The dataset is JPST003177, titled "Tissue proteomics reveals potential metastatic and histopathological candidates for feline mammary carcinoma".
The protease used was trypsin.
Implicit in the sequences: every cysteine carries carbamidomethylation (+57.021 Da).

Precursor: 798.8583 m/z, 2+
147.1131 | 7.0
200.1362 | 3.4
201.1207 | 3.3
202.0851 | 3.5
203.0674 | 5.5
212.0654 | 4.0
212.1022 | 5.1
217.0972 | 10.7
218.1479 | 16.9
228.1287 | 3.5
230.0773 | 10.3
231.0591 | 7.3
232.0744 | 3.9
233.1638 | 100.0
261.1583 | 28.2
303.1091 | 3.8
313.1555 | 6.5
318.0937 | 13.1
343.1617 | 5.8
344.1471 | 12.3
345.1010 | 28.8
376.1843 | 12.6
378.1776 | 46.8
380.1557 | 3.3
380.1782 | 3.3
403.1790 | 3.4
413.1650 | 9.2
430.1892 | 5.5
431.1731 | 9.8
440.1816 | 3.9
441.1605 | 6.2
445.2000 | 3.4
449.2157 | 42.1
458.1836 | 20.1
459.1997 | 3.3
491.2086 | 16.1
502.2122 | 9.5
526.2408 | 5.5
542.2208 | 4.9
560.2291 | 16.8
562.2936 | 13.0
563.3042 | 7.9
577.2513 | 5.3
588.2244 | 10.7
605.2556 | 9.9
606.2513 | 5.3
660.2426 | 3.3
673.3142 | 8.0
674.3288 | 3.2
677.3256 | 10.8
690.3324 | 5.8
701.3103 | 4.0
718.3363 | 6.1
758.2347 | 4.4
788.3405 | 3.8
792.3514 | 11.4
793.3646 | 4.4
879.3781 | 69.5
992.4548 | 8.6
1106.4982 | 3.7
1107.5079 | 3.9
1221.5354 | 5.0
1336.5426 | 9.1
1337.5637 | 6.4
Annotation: {"y1 +K": 147.1131, "y2 +A": 218.1479, "y3 +C": 378.1776, "y4 +A": 449.2157, "y5 +I": 562.2936, "y6 +D": 677.3256, "y7 +D": 792.3514, "y8 +S": 879.3781, "y9 +I": 992.4548, "y10 +N": 1106.4982, "y11 +D": 1221.5354, "y12 +D": 1336.5426, "b2 +FL": 261.1583, "b3 +D": 376.1843, "b4 +D": 491.2086, "b5 +N": 605.2556, "b6 +I": 718.3363, "y2-18": 200.1362, "y2-17": 201.1207, "b5-17": 588.2244, "b6-17": 701.3103, "b7-17": 788.3405, "a2": 233.1638, "internal DN": 230.0773, "internal DD": 231.0591, "internal AC": 232.0744, "internal ACA": 303.1091, "internal SDD": 318.0937, "internal DNI": 343.1617, "internal DDN": 345.1010, "internal DNIS": 430.1892, "internal ISDD": 431.1731, "internal LDDN": 458.1836, "y10 isotope": 1107.5079}
Best hit: FLDDNISDDIACAK - 0.99
Mods: only the fixed ones
Mass error: -7.3 ppm
Explained intensity: 76%